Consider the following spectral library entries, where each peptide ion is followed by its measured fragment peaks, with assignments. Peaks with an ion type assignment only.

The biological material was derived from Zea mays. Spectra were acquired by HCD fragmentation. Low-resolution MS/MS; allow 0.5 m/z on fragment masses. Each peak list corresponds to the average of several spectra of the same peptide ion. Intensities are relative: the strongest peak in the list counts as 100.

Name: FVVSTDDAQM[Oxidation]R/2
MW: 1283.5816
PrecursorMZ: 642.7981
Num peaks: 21
175.2 8 y1+
219.2 100 a2+
247.2 73 b2+
322.2 3 y2+
346.3 6 b3+
415.3 2 b4-H2O+
450.3 4 y3+
521.3 15 y4+
522.3 3 y4+ isotope
636.4 17 y5+
637.4 4 y5+ isotope
751.4 15 y6+
752.4 3 y6+ isotope
852.4 19 y7+
853.4 5 y7+ isotope
921.5 4 y8-H2O+
939.5 54 y8+
940.4 16 y8+ isotope
1020.5 4 y9-H2O+
1038.5 46 y9+
1039.5 12 y9+ isotope
Estimated confidence: confident

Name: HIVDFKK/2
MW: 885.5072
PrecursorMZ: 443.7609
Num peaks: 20
130.2 37 y1-NH3+
147.2 100 y1+
223.2 96 a2+
234.2 22 b2-NH3+
251.2 55 b2+
257.3 7 y2-H2O+
260.2 97 y4-H2O++
275.2 16 y2+
350.3 9 b3+
422.3 30 y3+
423.3 6 y3+ isotope
465.3 36 b4+
466.2 6 b4+ isotope
537.4 5 y4+
584.4 11 a5+
612.4 17 b5+
636.5 24 y5+
637.5 9 y5+ isotope
740.6 8 b6+
749.6 14 y6+
Estimated confidence: confident